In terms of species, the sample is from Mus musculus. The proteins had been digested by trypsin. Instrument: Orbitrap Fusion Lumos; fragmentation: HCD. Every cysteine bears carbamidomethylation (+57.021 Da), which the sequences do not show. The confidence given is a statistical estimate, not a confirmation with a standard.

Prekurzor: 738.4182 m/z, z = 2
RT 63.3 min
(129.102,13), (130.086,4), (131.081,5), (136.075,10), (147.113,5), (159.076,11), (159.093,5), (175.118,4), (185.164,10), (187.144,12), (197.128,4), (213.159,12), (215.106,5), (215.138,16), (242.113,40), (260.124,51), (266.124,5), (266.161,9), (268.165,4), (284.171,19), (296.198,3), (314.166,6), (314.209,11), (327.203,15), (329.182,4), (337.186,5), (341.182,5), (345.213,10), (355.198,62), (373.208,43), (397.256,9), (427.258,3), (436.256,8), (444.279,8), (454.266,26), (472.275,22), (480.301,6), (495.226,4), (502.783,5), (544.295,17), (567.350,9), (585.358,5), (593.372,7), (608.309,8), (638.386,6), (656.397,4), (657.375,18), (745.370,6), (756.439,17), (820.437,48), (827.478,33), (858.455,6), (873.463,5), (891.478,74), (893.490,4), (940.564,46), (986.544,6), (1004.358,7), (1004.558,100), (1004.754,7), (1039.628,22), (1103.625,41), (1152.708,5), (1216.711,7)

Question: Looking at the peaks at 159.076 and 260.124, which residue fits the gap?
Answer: Between the peaks lies a gap of 101.048, matching threonine (T), for which the residue mass is 101.048.

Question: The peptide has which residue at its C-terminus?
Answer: It is lysine (K).

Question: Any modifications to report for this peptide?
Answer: Yes, it is modified: oxidation on M10.

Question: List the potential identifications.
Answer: SATLVLAYLM[Oxidation]IHK
Probability: 0.99

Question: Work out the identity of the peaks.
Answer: y1+ = 147.113; y2+ = 284.171; y3+ = 397.256; y4+ = 544.295; y5+ = 657.375; y6+ = 820.437; y7+ = 891.478; y8+ = 1004.558; y8++ = 502.783; y9+ = 1103.625; y10+ = 1216.711; b2+ = 159.076; b3+ = 260.124; b4+ = 373.208; b5+ = 472.275; b6+ = 585.358; b7+ = 656.397; y1-H2O+ = 129.102; y1-NH3+ = 130.086; y2-H2O+ = 266.161; y5-CH4SO+ = 593.372; y6-CH4SO+ = 756.439; y7-CH4SO+ = 827.478; y8-CH4SO+ = 940.564; y9-CH4SO+ = 1039.628; y10-CH4SO+ = 1152.708; b3-H2O+ = 242.113; b4-H2O+ = 355.198; b5-H2O+ = 454.266; b6-H2O+ = 567.350; b7-H2O+ = 638.386; a2+ = 131.081; a4+ = 345.213; a5+ = 444.279; internal-LV-CO = 185.164; internal-TL-CO = 187.144; internal-TL-H2O = 197.128; internal-LV = 213.159; internal-TL = 215.138; internal-TLV-H2O = 296.198; internal-TLV = 314.209; internal-AYLM[Oxidation] = 495.226; imm. Y = 136.075

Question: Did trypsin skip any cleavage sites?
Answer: None.

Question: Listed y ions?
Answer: y1, y2, y3, y4, y5, y6, y7, y8, y9 and y10.